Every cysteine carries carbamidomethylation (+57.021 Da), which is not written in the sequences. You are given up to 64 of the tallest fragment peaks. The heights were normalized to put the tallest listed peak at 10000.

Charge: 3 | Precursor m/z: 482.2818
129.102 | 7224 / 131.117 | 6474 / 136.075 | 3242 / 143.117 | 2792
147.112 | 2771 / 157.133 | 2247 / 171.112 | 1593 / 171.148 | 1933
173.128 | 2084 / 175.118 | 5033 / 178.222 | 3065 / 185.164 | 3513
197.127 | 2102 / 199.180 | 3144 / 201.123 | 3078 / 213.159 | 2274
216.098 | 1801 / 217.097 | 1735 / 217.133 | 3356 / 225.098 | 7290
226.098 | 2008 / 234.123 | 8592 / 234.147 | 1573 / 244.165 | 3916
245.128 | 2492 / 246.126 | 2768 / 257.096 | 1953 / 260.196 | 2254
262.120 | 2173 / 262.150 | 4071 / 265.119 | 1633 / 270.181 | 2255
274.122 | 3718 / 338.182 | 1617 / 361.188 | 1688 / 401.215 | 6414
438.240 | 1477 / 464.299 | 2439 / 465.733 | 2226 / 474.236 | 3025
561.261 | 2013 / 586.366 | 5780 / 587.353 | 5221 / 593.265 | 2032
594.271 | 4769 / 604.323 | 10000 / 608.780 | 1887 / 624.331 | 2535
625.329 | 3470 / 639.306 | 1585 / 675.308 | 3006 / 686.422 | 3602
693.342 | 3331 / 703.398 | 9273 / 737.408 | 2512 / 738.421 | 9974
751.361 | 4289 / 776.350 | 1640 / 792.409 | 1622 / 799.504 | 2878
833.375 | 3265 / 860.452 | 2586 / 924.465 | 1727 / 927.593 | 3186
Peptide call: LCPFKLVSQKPK (prob. 0.99)
Formula: C67H113N17O16S | Precursor mass error: -2.5 ppm | Matched intensity: 20% | Backbone bonds with an ion: 7 of 11 | Protein match: Glucosidase 2 subunit beta (PRKCSH, P14314) | Position in protein: 427-438 | Protein's organism: Homo sapiens | Order not fixed by the main ion series: L1-C2, P3-F4, S8-K10
Annotation:
m/z 147.112: y1
m/z 244.165: y2
m/z 587.353: y5
m/z 686.422: y6
m/z 799.504: y7
m/z 927.593: y8
m/z 464.299: y8++
m/z 586.366: y10++
m/z 274.122: b2
m/z 129.102: y1-H2O
m/z 246.126: a2

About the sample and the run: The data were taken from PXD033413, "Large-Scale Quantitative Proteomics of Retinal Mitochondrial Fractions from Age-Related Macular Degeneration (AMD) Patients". The origin of the sample is Homo sapiens. Recorded for this sample: material: retinal pigment epithelium, organelle-enriched fraction; clinical group: early AMD (Minnesota Grading System stage 2). Proteolysis was carried out with trypsin. Instrument | Orbitrap Fusion Lumos.